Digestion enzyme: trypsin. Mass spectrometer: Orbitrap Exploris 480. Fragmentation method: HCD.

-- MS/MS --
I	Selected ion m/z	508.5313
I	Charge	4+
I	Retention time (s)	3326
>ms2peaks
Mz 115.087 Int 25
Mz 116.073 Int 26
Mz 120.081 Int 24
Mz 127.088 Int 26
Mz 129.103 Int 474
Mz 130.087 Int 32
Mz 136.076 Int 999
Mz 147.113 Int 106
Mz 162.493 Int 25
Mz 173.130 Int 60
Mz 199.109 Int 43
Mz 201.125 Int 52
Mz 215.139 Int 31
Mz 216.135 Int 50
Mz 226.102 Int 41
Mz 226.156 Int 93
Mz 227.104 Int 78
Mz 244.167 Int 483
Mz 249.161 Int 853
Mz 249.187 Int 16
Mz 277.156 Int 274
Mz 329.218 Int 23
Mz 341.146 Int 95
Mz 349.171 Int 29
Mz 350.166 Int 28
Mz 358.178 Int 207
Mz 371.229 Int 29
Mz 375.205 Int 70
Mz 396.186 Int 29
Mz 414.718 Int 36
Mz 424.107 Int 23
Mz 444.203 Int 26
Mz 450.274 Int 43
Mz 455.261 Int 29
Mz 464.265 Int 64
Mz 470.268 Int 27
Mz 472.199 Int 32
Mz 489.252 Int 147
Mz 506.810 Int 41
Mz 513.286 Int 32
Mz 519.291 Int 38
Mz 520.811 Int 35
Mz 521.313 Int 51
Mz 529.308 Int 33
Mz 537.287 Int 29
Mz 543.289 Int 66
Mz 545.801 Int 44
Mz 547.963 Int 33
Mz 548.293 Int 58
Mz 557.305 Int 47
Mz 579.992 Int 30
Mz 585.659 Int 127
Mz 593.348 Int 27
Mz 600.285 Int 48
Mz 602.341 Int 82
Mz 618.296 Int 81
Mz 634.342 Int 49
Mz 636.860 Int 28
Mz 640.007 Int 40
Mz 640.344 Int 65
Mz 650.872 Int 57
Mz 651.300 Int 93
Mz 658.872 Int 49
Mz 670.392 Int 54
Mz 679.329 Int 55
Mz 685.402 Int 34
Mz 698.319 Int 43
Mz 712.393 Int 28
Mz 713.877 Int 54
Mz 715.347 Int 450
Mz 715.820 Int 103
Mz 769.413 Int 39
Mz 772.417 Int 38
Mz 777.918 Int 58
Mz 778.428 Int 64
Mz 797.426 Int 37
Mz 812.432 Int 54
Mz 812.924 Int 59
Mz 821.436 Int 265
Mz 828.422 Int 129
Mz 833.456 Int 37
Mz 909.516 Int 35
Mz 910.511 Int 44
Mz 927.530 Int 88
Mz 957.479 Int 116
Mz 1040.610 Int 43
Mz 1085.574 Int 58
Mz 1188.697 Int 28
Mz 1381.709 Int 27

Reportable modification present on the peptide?
No modification to report.

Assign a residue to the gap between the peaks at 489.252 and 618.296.
The distance between the peaks is 129.044, which fits the residue mass of glutamate (E), 129.043.

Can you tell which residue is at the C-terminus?
Lysine, i.e. K.

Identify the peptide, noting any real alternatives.
LYLSKNNLKELPENMPK (secure, 99%)

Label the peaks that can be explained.
y(1)-H2O	129.103
y(1)-NH3	130.087
Imm-Y	136.076
y(1)	147.113
int. LS-CO	173.130
int. PE-CO	199.109
int. LS	201.125
int. SK	216.135
y(2)-H2O	226.156
int. PE	227.104
y(2)	244.167
a(2)	249.161
b(2)	277.156
int. LSK	329.218
int. PEN	341.146
y(6)-H2O²⁺	349.171
y(6)²⁺	358.178
int. LKE	371.229
y(3)	375.205
y(7)²⁺	414.718
y(4)	489.252
b(9)-NH3²⁺	529.308
y(9)²⁺	543.289
y(14)³⁺	547.963
y(14)³⁺ isotope	548.293
y(15)³⁺	585.659
y(5)-H2O	600.285
b(10)²⁺	602.341
y(5)	618.296
y(16)³⁺	640.007
y(16)³⁺ isotope	640.344
y(6)-NH3	698.319
y(12)²⁺	713.877
y(6)	715.347
y(13)-NH3²⁺	769.413
y(13)²⁺	777.918
y(14)-H2O²⁺	812.432
y(14)-NH3²⁺	812.924
y(14)²⁺	821.436
y(7)	828.422
b(7)	833.456
y(8)	957.479
y(9)	1085.574

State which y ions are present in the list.
y1, y2, y3, y4, y5, y6, y7, y8, y9, y12, y13, y14, y15 and y16.

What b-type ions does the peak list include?
b2, b7 and b10.

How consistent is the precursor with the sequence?
Calc. m/z 508.5290, error +4.4 ppm.

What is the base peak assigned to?
The signal at m/z 136.076 corresponds to Imm-Y, namely the immonium ion of tyrosine.